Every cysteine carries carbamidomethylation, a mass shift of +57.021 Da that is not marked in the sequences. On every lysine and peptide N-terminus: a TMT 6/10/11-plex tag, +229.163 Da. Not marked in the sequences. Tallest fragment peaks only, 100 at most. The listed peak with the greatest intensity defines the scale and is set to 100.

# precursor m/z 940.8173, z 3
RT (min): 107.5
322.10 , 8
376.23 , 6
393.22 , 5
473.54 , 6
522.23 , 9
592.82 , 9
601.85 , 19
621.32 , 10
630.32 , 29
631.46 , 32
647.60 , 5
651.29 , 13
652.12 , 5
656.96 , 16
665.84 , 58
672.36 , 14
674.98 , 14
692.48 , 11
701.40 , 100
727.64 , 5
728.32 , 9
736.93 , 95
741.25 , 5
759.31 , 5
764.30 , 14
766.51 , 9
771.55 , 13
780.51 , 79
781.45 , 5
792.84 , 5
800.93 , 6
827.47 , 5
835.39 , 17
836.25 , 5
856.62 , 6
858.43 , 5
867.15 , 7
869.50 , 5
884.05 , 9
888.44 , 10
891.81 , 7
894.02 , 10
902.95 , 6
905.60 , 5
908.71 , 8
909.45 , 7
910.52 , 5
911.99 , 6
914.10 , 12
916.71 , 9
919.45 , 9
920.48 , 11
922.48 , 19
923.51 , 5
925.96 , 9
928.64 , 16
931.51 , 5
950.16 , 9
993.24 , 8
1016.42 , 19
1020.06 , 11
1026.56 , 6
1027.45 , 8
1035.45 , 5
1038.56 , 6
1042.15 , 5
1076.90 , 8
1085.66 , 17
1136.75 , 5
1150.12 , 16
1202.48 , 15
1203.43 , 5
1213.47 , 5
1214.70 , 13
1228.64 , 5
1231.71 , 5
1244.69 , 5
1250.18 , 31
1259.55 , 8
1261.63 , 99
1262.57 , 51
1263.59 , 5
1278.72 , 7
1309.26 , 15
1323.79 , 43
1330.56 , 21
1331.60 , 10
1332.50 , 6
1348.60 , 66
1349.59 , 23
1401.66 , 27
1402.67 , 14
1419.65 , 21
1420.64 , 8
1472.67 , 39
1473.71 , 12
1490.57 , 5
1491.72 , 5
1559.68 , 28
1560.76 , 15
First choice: LSLESEGAGEGAAASPELSALEEAFR
Certainty: 99%
Formula: C118[13C]4H195N30[15N]O45 | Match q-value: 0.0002 | Source protein: Tubulin polymerization-promoting protein (TPPP, O94811) | Protein positions: 31-56 | Organism: Homo sapiens | Measured neutral mass: 2819.430 Da | Order not shown by the fragments: L1-E4, G7-A8, G9-E10, P16-E17
Marked peaks: [(322.10, "y2"), (376.23, "y3-17"), (393.22, "y3"), (522.23, "y4"), (601.85, "b10(2+)"), (631.46, "y11(2+)"), (651.29, "y5"), (652.12, "y5 isotope"), (665.84, "b12(2+)"), (672.36, "b4"), (674.98, "y12(2+)"), (692.48, "b13-18(2+)"), (701.40, "b13(2+)"), (736.93, "b14(2+)"), (759.31, "b5"), (764.30, "y6"), (771.55, "b15-18(2+)"), (780.51, "b15(2+)"), (800.93, "y16-18(2+)"), (835.39, "y7"), (836.25, "y7 isotope"), (888.44, "b6"), (902.95, "y18(2+)"), (922.48, "y8"), (923.51, "y8 isotope"), (950.16, "b18(2+)"), (1016.42, "b8"), (1020.06, "b20-18(2+)"), (1035.45, "y9"), (1085.66, "b21(2+)"), (1150.12, "b22(2+)"), (1202.48, "b10"), (1203.43, "b10 isotope"), (1214.70, "b23(2+)"), (1250.18, "b24(2+)"), (1259.55, "b11"), (1261.63, "y11"), (1262.57, "y11 isotope"), (1323.79, "b25(2+)"), (1330.56, "b12"), (1348.60, "y12"), (1349.59, "y12 isotope"), (1401.66, "b13"), (1402.67, "b13 isotope"), (1419.65, "y13"), (1420.64, "y13 isotope"), (1472.67, "b14"), (1473.71, "b14 isotope"), (1490.57, "y14"), (1491.72, "y14 isotope"), (1559.68, "b15"), (1560.76, "b15 isotope")]

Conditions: The sample originates from Homo sapiens. Sample conditions: material: formalin-fixed paraffin-embedded tumour tissue; clinical group: soft tissue sarcoma; mixed: 10 sarcoma patient samples plus pooled reference; fraction: high-pH fraction 05. enzyme=trypsin. Instrument: Orbitrap Fusion Lumos (fragmentation by CID). Expect fragment mass errors of up to 0.5 m/z.